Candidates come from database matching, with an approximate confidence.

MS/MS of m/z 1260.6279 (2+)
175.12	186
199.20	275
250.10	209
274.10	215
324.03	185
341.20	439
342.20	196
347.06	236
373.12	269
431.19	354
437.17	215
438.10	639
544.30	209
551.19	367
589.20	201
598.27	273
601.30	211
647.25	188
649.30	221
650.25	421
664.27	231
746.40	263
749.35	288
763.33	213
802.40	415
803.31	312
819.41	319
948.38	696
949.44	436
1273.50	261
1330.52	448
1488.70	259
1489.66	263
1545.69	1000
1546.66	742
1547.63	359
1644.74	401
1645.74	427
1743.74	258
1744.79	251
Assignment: LINYC(+57.02)LVVGGTGPLDEW(+31.99)GIAGQR (prob. 90%)
Precursor mass error: -2.6 ppm
Matched intensity: 62%
Protein match: Phycobilisome protein (Tery_0996, Q117F0)
Protein positions: 92-114
Peak identities: 175.12: y1, 431.19: y4, 544.30: y5, 601.30: y6, 819.41: y7, 948.38: y8, 1273.50: y11, 1330.52: y12, 1488.70: y14, 1545.69: y15, 1644.74: y16, 1743.74: y17, 341.20: b3, 664.27: b5, 324.03: b3-NH3, 647.25: b5-NH3, 199.20: a2, 749.35: a6, 949.44: y8 isotope, 1489.66: y14 isotope, 1546.66: y15 isotope, 1645.74: y16 isotope, 1744.79: y17 isotope

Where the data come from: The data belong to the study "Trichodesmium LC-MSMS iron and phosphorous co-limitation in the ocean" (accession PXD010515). The sample originates from Trichodesmium erythraeum IMS101. Sample details: strain: IMS101. Digestion enzyme: trypsin. Source instrument: Orbitrap Fusion. Fragment masses are of low resolution, good to about 0.5 m/z.